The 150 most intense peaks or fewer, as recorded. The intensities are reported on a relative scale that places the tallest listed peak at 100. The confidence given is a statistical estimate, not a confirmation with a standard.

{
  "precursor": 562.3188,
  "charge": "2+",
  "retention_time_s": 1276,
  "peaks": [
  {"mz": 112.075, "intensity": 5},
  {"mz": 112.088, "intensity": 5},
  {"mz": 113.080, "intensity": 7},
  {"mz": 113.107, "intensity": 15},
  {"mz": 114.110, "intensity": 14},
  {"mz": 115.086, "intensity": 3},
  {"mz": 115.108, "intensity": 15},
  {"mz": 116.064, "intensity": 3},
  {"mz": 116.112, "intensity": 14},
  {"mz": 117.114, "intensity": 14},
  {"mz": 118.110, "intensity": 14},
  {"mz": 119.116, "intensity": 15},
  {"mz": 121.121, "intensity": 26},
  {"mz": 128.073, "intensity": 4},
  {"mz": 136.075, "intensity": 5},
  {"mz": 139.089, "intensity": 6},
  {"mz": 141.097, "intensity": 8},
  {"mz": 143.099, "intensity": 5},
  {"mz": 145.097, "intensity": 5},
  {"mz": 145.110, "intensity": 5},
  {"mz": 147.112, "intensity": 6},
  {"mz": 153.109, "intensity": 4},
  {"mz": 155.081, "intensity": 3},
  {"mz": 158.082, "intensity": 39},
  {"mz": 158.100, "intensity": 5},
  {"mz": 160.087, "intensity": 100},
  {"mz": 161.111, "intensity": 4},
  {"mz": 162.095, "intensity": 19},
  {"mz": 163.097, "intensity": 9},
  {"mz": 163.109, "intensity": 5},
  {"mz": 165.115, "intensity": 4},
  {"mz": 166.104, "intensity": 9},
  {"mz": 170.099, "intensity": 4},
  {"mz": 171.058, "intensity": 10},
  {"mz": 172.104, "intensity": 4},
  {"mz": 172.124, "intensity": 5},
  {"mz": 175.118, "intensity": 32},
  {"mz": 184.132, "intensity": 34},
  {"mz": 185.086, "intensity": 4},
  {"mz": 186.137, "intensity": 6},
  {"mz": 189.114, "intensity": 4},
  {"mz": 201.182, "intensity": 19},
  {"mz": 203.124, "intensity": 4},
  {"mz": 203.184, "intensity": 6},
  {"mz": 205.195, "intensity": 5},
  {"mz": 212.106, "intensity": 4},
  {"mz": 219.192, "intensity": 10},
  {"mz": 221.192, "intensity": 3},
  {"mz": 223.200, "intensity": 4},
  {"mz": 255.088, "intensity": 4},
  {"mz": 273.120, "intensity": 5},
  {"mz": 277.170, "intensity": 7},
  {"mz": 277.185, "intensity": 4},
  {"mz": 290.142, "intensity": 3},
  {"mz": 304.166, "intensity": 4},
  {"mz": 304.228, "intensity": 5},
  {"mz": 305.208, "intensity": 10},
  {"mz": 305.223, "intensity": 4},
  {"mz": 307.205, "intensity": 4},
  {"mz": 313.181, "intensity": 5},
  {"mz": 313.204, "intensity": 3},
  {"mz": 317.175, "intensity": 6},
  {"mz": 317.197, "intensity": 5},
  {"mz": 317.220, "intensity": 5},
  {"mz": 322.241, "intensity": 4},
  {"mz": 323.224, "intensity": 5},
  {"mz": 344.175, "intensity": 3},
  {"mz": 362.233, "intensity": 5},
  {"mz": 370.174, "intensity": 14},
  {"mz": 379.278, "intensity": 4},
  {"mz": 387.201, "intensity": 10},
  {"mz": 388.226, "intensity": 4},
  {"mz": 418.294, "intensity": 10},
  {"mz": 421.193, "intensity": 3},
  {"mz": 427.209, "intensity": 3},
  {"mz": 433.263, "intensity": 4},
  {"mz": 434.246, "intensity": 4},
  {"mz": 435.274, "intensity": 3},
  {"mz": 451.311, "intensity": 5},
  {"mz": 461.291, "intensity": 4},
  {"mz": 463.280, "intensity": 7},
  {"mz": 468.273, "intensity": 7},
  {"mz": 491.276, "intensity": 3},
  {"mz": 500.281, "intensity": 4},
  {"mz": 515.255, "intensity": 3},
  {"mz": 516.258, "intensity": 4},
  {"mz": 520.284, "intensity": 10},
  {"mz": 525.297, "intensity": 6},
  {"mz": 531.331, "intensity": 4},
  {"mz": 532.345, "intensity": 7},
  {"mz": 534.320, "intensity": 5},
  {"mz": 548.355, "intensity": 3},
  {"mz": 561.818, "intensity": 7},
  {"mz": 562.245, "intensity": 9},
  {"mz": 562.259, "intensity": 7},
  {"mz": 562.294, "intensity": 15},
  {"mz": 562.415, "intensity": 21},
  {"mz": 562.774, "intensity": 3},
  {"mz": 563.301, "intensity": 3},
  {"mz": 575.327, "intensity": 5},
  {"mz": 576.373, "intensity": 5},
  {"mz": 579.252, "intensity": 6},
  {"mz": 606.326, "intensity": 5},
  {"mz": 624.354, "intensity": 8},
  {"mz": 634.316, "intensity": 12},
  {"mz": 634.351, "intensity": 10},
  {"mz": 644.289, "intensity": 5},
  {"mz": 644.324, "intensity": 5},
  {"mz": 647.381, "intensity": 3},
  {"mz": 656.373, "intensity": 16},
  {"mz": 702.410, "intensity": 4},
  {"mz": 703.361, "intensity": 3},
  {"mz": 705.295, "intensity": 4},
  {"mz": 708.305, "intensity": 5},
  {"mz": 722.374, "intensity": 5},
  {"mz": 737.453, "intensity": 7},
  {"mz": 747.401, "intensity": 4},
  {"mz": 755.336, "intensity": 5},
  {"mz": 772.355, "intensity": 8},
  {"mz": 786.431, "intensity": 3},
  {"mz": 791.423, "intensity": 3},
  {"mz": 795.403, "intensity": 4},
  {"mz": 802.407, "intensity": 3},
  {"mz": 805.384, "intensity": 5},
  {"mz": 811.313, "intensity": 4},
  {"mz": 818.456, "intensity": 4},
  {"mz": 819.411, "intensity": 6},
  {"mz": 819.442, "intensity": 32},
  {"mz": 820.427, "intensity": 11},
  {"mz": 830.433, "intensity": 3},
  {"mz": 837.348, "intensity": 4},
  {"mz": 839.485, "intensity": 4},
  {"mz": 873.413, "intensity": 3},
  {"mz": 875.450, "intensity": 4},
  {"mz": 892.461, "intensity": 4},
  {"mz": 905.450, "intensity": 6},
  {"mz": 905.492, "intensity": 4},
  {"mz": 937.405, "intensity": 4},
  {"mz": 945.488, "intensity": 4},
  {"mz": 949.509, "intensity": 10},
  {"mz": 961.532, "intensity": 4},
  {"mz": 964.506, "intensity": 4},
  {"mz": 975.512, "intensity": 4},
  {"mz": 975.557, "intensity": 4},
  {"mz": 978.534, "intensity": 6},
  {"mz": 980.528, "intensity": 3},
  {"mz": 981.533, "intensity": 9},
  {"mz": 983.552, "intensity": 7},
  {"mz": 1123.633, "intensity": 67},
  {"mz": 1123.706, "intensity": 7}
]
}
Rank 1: [iTRAQ8plex]-YGVLPDR, probability 0.90
Modifications: an iTRAQ 8-plex tag on the N-terminus
Chemical formula: C44[13C]7H82N13[15N]O14
Intensity explained: 26%
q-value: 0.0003
From protein: Immunoglobulin-binding protein 1 (Igbp1, Q61249)
Measured neutral mass: 1122.623 Da
Residues the ladder does not order: none
Peak annotations: immonium R-NH3 112.088, tag reporter 113.107, tag reporter 114.110, tag reporter 115.108, tag reporter 116.112, tag reporter 117.114, tag reporter 118.110, tag reporter 119.116, tag reporter 121.121, immonium Y 136.075, y1 175.118, y2-NH3 273.120, y2 290.142, y3-NH3 370.174, y3 387.201, b1 468.273, y4 500.281, b2 525.297, b3 624.354, y6 656.373, b4 737.453, p 1123.633

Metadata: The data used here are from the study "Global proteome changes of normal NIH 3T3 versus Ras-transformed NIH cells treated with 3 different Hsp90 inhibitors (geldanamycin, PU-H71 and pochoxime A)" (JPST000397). The sample was sourced from Mus musculus. Sample conditions: material: cultured fibroblast cells; time: 24 h treatment; medium: DMEM with 10% fetal bovine serum; mixed in run: normal NIH-3T3 and Ras-transformed NIH-3T3 cells treated with vehicle (DMSO), geldanamycin, PU-H71 or pochoxime A. The enzyme used for digestion was trypsin. The experiment used TripleTOF 5600 as its mass spectrometer.